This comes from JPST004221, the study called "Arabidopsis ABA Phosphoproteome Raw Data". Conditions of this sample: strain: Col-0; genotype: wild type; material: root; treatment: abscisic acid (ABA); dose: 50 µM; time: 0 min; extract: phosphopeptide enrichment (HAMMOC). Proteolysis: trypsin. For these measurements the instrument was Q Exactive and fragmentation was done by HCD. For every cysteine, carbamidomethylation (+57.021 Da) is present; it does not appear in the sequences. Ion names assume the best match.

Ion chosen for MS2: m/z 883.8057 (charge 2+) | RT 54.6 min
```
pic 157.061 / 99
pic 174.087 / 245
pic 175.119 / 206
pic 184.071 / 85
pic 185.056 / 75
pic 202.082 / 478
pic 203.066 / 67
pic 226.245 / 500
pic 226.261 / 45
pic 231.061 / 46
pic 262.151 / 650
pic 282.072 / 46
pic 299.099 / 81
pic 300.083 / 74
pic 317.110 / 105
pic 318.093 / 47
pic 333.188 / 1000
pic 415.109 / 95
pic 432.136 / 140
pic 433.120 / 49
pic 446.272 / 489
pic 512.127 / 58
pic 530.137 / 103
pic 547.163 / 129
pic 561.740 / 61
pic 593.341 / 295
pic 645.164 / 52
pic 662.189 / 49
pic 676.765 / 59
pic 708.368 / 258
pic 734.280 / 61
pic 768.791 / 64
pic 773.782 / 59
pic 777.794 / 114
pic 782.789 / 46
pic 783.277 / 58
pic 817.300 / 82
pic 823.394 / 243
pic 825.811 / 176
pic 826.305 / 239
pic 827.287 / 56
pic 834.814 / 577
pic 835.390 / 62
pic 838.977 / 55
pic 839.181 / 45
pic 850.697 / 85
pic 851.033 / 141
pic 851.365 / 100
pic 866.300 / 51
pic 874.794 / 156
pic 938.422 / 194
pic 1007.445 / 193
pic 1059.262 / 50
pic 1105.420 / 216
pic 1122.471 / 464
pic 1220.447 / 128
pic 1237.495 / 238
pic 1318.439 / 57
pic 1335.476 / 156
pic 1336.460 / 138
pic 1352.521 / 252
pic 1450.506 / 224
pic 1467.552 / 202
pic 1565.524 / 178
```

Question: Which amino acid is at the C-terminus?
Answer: Arginine, R.

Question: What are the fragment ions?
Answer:
y_1	175.119
y_2	262.151
y_3	333.188
y_4	446.272
y_5	593.341
y_6	708.368
y_7	823.394
y_8	938.422
y_9	1105.420
y_10	1220.447
y_11	1335.476
y_12	1450.506
y_13	1565.524
b_2	202.082
b_3	317.110
b_4	432.136
b_5	547.163
b_6	662.189
y_9-H3PO4	1007.445
y_10-H3PO4	1122.471
y_10-H3PO4 2+	561.740
y_11-H3PO4	1237.495
y_11-NH3	1318.439
y_12-H3PO4	1352.521
y_12-H3PO4 2+	676.765
y_13-H3PO4	1467.552
y_13-H3PO4 2+	734.280
y_14-H3PO4 2+	777.794
b_2-H2O	184.071
b_2-NH3	185.056
b_3-H2O	299.099
b_3-NH3	300.083
b_4-NH3	415.109
b_5-NH3	530.137
b_6-NH3	645.164
a_2	174.087
prec-H3PO4 2+	834.814
prec-H2O 2+	874.794
int SD	203.066
int DD	231.061
int SDD	318.093
int SDDD	433.120

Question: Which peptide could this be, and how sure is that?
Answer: NSDDDDS(ph)DDDFLASR, probability 99%

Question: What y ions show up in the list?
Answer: y1, y2, y3, y4, y5, y6, y7, y8, y9, y10, y11, y12 and y13.

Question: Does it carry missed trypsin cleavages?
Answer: Missed cleavages: none.

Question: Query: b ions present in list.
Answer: b2, b3, b4, b5 and b6.